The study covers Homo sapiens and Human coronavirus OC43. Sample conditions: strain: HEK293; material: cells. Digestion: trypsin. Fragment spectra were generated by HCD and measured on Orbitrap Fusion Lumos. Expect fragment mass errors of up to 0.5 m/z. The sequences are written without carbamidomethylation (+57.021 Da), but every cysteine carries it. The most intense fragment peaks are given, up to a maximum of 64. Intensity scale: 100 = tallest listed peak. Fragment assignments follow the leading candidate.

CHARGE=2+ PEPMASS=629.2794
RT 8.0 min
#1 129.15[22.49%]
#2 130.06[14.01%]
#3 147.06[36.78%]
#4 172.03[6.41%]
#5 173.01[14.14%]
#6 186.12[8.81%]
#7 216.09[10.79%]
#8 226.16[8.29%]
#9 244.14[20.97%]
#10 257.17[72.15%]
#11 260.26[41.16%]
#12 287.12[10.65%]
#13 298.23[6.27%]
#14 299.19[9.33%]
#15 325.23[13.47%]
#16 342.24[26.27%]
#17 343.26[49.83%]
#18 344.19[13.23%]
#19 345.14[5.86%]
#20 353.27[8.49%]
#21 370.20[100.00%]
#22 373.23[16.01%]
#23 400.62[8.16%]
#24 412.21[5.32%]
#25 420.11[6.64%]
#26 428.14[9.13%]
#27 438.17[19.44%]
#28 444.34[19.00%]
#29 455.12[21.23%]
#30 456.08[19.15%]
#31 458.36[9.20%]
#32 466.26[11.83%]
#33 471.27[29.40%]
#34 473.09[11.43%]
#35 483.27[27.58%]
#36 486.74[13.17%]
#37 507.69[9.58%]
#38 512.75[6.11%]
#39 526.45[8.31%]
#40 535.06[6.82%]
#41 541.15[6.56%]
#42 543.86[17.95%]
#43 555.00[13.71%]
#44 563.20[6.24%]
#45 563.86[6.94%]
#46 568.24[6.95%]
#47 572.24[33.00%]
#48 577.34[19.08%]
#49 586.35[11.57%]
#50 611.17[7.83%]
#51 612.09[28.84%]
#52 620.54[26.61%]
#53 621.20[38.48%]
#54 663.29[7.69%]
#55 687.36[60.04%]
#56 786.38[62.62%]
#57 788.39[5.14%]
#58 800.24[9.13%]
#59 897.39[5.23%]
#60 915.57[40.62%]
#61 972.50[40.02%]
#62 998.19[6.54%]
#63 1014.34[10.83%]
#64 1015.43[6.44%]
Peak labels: 147.06 = y1 +K, 260.26 = y2 +L, 663.29 = y5 +CEN, 915.57 = y7 +DH, 572.24 = y9++ +EV, 244.14 = b2 +NE, 343.26 = b3 +V, 298.23 = b5++ +DH, 129.15 = y1-H2O, 897.39 = y7-H2O, 226.16 = b2-H2O, 325.23 = b3-H2O, 577.34 = b5-H2O, 216.09 = a2, 458.36 = b4 or y7++, 620.54 = p-H2O++, 621.20 = p-NH3++
Best candidate: NEVDHCENLK
Assignment confidence: 99%
Mods: only the fixed ones
Formula: C50H80N16O20S
Calculated monoisotopic mass: 1256.5456 Da
Precursor mass error: -1.0 ppm
Matched intensity: 32%
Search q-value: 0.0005
Species: Homo sapiens
Observed mass: 1256.544 Da